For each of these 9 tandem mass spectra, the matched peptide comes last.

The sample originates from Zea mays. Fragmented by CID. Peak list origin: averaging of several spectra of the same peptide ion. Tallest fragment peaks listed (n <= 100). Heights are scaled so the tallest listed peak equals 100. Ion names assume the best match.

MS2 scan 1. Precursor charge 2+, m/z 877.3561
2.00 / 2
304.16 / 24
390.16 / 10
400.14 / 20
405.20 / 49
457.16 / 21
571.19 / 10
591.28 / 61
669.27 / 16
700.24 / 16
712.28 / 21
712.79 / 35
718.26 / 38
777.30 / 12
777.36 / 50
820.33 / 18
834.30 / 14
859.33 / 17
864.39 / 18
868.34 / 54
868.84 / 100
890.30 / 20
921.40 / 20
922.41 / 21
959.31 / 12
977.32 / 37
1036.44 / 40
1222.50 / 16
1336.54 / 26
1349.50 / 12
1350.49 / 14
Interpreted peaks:
304.16	y(2) +ER
405.20	y(3) +T
591.28	y(4) +W
777.36	y(5) +W
864.39	y(6) +S
921.40	y(7) +G
1036.44	y(8) +D
1222.50	y(10) +GE
1336.54	y(12) +GG
712.28	y(13)(2+) +S
820.33	y(15)(2+) +SE
718.26	b(9)
890.30	b(11) +DG
977.32	b(12) +S
1349.50	b(14) +WW
400.14	b(5)-H2O
457.16	b(6)-H2O
571.19	b(8)-H2O
700.24	b(9)-H2O
959.31	b(12)-H2O
868.34	precursor-H2O(2+)
868.84	precursor-NH3(2+)
712.79	y(13)(2+) 13C
922.41	y(7) 13C
1350.49	b(14) 13C
Best hit: GGSESGGGEDGSWWTER
How sure: 99%

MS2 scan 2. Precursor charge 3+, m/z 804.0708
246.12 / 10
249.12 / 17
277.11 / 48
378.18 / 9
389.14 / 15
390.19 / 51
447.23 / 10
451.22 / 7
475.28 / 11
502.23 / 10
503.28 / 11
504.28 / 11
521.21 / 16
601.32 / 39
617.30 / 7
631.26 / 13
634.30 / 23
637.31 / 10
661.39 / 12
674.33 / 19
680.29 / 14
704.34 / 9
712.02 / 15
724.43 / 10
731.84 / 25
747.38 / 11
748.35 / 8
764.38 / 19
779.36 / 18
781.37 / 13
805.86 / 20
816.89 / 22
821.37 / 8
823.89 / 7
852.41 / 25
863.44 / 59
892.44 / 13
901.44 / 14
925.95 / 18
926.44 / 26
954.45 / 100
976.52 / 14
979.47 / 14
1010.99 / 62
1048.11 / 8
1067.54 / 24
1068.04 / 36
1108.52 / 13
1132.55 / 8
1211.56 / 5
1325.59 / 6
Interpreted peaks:
504.28	y(4)
601.32	y(5) +P
764.38	y(6) +Y
901.44	y(7) +H
451.22	y(7)(2+)
1211.56	y(9) +FY
1325.59	y(10) +N
731.84	y(11)(2+) +H
781.37	y(12)(2+) +V
816.89	y(13)(2+) +A
852.41	y(14)(2+) +A
925.95	y(15)(2+) +F
954.45	y(16)(2+) +G
1010.99	y(17)(2+) +L
674.33	y(17)(3+)
1067.54	y(18)(2+) +L
712.02	y(18)(3+)
277.11	b(2) +FE
390.19	b(3) +L
503.28	b(4) +L
823.89	b(14)(2+)
249.12	a(2)
475.28	a(4)
926.44	y(15)(2+) 13C
1068.04	y(18)(2+) 13C
Best hit: FELLGFAAVHNFYHYPESIR
How sure: 99%

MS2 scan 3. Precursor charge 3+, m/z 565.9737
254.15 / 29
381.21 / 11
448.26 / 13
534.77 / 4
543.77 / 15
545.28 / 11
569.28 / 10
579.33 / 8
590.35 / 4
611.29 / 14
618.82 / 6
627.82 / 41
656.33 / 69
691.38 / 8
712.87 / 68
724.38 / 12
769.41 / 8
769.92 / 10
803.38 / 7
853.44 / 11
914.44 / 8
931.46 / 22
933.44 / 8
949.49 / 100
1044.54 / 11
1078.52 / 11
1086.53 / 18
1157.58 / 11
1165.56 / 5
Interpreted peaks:
381.21	y(3) +FSK
611.29	y(5) +TE
724.38	y(6) +L
949.49	y(8) +PQ
1086.53	y(9) +H
543.77	y(9)(2+)
1157.58	y(10) +A
627.82	y(11)(2+) +P
656.33	y(12)(2+) +G
712.87	y(13)(2+) +L
769.41	y(14)(2+) +I
931.46	y(8)-H2O
534.77	y(9)-H2O(2+)
618.82	y(11)-H2O(2+)
254.15	b(3)-H2O
569.28	internal-PQLTE
769.92	y(14)(2+) 13C
Best hit: GTILGPAHPQLTEFSK
How sure: 99%

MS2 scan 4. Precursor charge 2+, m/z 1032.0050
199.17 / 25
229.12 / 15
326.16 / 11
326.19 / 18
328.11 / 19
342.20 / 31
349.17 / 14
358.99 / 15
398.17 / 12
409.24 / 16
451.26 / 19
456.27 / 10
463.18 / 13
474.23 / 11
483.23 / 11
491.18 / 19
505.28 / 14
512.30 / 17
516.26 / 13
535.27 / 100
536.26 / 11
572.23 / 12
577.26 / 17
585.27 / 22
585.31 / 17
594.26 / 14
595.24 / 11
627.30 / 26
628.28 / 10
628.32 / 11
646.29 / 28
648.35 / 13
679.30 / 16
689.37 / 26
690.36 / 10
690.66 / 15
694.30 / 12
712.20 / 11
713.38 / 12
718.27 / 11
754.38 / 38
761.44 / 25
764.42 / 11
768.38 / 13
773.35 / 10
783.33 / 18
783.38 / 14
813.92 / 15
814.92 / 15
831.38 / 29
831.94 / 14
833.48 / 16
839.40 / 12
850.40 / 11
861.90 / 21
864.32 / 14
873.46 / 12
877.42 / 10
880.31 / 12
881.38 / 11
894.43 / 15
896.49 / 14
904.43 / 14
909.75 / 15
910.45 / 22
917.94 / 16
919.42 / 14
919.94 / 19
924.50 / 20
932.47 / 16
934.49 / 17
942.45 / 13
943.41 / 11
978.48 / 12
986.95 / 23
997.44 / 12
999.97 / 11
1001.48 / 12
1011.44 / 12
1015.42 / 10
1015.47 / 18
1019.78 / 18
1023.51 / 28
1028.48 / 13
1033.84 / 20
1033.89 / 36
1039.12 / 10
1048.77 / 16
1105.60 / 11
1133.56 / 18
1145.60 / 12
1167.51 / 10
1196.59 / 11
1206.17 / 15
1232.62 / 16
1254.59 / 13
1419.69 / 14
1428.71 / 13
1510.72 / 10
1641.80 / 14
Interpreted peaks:
349.17	y(3) +DSK
535.27	y(5) +SV
648.35	y(6) +I
761.44	y(7) +L
1133.56	y(11)
1232.62	y(12) +V
917.94	y(18)(2+)
229.12	b(2) +EV
342.20	b(3) +L
516.26	b(5) +SS
831.38	b(8) +EGE
1001.48	y(10)-NH3
627.30	b(6)-H2O
1510.72	b(15)-H2O
1023.51	precursor-NH3(2+)
536.26	y(5) 13C
Best hit: EVLSSEGEVDDAALISVDSK
How sure: 90%

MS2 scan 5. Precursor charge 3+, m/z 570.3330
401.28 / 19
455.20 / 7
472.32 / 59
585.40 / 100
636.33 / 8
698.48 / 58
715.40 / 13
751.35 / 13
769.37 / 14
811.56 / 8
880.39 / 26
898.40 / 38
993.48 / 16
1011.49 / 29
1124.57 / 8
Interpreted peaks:
401.28	y(3) +LLR
472.32	y(4) +A
585.40	y(5) +L
698.48	y(6) +L
811.56	y(7) +L
769.37	b(7)
898.40	b(8) +E
1011.49	b(9) +L
1124.57	b(10) +L
636.33	b(6)-H2O
751.35	b(7)-H2O
880.39	b(8)-H2O
993.48	b(9)-H2O
455.20	internal-PIDE
Best hit: EADKPIDELLLALLR
How sure: 90%

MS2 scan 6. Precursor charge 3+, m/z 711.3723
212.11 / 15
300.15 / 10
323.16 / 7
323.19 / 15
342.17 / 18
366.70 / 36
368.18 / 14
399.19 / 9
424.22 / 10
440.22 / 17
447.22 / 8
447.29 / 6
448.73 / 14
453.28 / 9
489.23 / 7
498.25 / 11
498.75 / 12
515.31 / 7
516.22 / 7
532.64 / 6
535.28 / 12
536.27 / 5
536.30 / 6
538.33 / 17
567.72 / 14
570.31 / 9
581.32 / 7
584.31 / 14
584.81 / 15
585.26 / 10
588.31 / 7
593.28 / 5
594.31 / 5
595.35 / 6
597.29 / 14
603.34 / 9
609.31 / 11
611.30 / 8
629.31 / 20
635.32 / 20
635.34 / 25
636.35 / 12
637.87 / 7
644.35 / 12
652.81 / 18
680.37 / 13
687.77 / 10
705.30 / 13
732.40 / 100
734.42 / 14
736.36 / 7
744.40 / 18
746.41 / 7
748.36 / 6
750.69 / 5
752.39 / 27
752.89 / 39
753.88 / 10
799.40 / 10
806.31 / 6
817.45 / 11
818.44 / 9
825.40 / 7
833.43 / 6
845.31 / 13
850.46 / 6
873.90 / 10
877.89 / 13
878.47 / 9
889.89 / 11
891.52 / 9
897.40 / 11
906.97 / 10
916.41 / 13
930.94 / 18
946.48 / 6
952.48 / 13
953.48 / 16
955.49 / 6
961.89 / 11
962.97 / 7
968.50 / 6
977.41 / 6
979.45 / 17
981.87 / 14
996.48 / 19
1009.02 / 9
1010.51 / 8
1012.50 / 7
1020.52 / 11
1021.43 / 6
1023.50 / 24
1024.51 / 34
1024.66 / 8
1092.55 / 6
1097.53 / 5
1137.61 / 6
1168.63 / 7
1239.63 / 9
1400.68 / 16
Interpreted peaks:
536.30	y(4)
635.34	y(5) +V
732.40	y(6) +P
366.70	y(6)(2+)
952.48	y(8) +GY
1023.50	y(9) +A
752.39	y(14)(2+)
300.15	b(3) +GLE
516.22	b(5) +ES
629.31	b(6) +L
897.40	b(9) +PNG
996.48	b(10) +V
1400.68	b(14)
878.47	y(7)-NH3
609.31	y(11)-H2O(2+)
637.87	y(12)-H2O(2+)
611.30	b(6)-H2O
979.45	b(10)-NH3
1092.55	b(11)-NH3
968.50	a(10)
368.18	internal-PNGV
636.35	y(5) 13C
752.89	y(14)(2+) 13C
Best hit: GLEESLPNGVLAGYPVVDFR
How sure: 99%

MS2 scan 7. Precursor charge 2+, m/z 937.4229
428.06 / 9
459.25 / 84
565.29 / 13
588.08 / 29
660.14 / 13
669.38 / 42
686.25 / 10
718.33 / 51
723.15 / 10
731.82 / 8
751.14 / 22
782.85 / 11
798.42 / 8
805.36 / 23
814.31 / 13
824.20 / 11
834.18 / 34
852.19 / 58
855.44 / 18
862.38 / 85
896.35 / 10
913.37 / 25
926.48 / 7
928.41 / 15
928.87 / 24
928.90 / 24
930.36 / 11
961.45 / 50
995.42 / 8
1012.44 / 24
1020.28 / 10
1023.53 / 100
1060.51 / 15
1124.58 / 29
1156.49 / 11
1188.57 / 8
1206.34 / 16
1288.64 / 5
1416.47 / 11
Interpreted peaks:
718.33	y(6)
805.36	y(7) +S
862.38	y(8) +G
961.45	y(9) +V
1060.51	y(10) +V
1188.57	y(11) +Q
731.82	y(13)(2+) +NC[+57.0215]
686.25	b(5)
814.31	b(6) +Q
913.37	b(7) +V
1012.44	b(8) +V
1156.49	b(10) +GS
896.35	b(7)-NH3
995.42	b(8)-NH3
928.41	precursor-H2O(2+)
928.90	precursor-NH3(2+)
Best hit: FYTNC[+57.0215]QVVGSPEETSR
How sure: 90%

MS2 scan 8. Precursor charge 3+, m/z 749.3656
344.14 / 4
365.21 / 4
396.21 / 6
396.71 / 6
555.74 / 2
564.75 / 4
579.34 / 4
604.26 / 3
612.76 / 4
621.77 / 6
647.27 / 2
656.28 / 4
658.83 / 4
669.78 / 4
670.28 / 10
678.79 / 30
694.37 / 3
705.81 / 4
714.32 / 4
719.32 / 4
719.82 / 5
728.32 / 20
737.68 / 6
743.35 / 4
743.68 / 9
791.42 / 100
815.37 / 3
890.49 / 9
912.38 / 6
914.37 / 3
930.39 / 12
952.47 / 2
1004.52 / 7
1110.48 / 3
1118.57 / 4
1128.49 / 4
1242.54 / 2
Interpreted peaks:
365.21	y(3) +FAK
579.34	y(5) +TI
694.37	y(6) +D
791.42	y(7) +P
396.21	y(7)(2+)
890.49	y(8) +V
1004.52	y(9) +N
1118.57	y(10) +N
658.83	y(12)(2+) +PT
344.14	b(3) +EDV
815.37	b(7)
930.39	b(8) +D
1128.49	b(10) +PT
564.75	b(10)(2+)
1242.54	b(11) +N
621.77	b(11)(2+)
678.79	b(12)(2+) +N
728.32	b(13)(2+) +V
912.38	b(8)-H2O
1110.48	b(10)-H2O
555.74	b(10)-H2O(2+)
612.76	b(11)-H2O(2+)
669.78	b(12)-H2O(2+)
670.28	b(12)-NH3(2+)
719.32	b(13)-H2O(2+)
719.82	b(13)-NH3(2+)
743.35	precursor-H2O(3+)
743.68	precursor-NH3(3+)
396.71	y(7)(2+) 13C
Best hit: EDVVKEDDPTNNVPDTIFAK
How sure: 99%

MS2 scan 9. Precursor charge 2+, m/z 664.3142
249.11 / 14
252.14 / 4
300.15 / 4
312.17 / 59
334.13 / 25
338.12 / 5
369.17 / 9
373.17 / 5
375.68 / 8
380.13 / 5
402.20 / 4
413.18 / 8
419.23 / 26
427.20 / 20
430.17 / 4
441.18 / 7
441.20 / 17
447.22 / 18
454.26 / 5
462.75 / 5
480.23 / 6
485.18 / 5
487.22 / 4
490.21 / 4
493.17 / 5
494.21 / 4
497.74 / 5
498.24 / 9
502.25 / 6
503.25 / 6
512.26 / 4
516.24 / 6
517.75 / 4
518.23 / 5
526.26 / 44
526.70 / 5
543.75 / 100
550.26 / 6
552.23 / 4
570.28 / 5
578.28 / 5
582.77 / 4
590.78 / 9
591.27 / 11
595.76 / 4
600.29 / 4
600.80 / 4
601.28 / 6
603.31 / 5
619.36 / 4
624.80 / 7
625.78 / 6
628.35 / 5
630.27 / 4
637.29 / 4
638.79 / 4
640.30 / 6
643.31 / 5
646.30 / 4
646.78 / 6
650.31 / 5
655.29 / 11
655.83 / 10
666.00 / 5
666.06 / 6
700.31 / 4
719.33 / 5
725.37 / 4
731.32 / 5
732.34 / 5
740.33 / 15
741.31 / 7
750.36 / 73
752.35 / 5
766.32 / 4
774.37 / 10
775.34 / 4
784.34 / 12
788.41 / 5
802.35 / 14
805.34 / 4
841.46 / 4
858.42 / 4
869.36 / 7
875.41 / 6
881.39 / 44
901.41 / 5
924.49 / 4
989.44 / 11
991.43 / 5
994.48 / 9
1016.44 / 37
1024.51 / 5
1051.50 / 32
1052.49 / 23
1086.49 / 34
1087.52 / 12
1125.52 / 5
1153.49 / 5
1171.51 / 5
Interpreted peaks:
312.17	y(2) +HR
427.20	y(3) +D
526.26	y(4) +V
750.36	y(6) +SH
375.68	y(6)(2+)
881.39	y(7) +M
441.20	y(7)(2+)
994.48	y(8) +L
497.74	y(8)(2+)
1051.50	y(9) +G
590.78	y(10)(2+) +E
334.13	b(3) +FEG
447.22	b(4) +L
802.35	b(7) +MSH
901.41	b(8) +V
1016.44	b(9) +D
1153.49	b(10) +H
646.30	y(5)-NH3
732.34	y(6)-H2O
517.75	y(9)-NH3(2+)
784.34	b(7)-H2O
249.11	a(2)
419.23	a(4)
655.29	precursor-H2O(2+)
300.15	internal-EGL
591.27	y(10)(2+) 13C
1052.49	y(9) 13C
Best hit: FEGLMSHVDHR
How sure: 99%